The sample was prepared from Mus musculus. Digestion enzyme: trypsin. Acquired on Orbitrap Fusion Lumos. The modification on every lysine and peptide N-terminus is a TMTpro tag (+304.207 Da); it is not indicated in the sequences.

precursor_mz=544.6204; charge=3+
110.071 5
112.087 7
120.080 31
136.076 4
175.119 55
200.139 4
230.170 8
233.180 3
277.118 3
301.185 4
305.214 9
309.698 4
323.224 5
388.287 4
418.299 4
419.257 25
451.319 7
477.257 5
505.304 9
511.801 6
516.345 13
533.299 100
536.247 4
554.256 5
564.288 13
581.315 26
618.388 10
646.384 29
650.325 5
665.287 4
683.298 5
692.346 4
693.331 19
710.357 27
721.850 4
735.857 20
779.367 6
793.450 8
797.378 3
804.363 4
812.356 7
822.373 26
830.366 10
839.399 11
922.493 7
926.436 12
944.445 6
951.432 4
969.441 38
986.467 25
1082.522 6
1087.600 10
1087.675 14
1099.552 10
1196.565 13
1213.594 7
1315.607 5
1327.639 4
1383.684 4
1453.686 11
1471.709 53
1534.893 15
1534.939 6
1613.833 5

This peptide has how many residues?
The peptide is 10 residues long.

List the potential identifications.
NNIFEESYRR
Match probability: 99%
Runners-up: none found

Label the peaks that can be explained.
112.087: Imm-R-NH3
120.080: Imm-F
136.076: Imm-Y
175.119: y1
277.118: int(FE)
305.214: whole tag
419.257: b1
477.257: y3-NH3
505.304: a2
533.299: b2
536.247: int(ESYR)
564.288: y4-NH3
581.315: y4
618.388: a3
646.384: b3
692.346: y5-H2O
693.331: y5-NH3
710.357: y5
793.450: b4
822.373: y6-NH3
839.399: y6
922.493: b5
969.441: y7-NH3
986.467: y7
1082.522: y8-NH3
1099.552: y8
1196.565: y9-NH3
1213.594: y9